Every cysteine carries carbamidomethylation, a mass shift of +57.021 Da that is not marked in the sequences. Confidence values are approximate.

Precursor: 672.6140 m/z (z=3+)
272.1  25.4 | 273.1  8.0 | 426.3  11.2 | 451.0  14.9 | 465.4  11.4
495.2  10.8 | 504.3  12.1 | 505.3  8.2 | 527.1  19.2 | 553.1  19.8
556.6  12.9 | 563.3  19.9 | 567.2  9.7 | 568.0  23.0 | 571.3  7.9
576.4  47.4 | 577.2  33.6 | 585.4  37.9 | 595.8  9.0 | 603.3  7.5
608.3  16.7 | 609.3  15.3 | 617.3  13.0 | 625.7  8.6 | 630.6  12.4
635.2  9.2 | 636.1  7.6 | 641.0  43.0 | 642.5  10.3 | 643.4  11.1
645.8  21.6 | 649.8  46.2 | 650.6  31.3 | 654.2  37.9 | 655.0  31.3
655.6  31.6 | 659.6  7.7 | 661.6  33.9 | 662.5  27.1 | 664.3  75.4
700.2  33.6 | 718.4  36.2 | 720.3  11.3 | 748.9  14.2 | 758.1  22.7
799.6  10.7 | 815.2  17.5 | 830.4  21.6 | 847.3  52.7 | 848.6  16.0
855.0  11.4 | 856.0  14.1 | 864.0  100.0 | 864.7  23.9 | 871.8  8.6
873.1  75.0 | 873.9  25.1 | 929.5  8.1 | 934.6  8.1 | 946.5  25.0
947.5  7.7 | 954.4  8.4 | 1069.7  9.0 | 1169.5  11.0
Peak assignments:
m/z 272.1: y2 +PR
m/z 617.3: y5 +DDD
m/z 718.4: y6 +T
m/z 847.3: y7 +E
m/z 946.5: y8 +V
m/z 553.1: y10 2+ +GT
m/z 645.8: y12 2+ +GE
m/z 1169.5: b11
m/z 585.4: b11 2+
m/z 649.8: b12 2+ +E
m/z 700.2: b13 2+ +T
m/z 758.1: b14 2+ +D
m/z 815.2: b15 2+ +D
m/z 873.1: b16 2+ +D
m/z 830.4: y7-NH3
m/z 576.4: b11-H2O 2+
m/z 641.0: b12-H2O 2+
m/z 748.9: b14-H2O 2+
m/z 864.0: b16-H2O 2+
m/z 947.5: y8 13C
Candidate sequences: {"MAQHEEGEGTVETDDDPR": "firm"}
Modifications: none
Elemental formula: C79H122N24O36S
Error: +1.4 ppm
Explained intensity: 48%
Bonds covered: 9 of 17
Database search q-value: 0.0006
From protein: Uncharacterized protein (KP509_32G021100, A0A8T2QT19)
Residues: 15-32
Neutral mass: 2014.820 Da
Residues the ladder does not order: M1-E6, G7-E8, G9-T10, P17-R18

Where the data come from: The analysed material came from Ceratopteris richardii. Cleavage enzyme: trypsin. Measured on Orbitrap Fusion. Expect fragment mass errors of up to 0.5 m/z.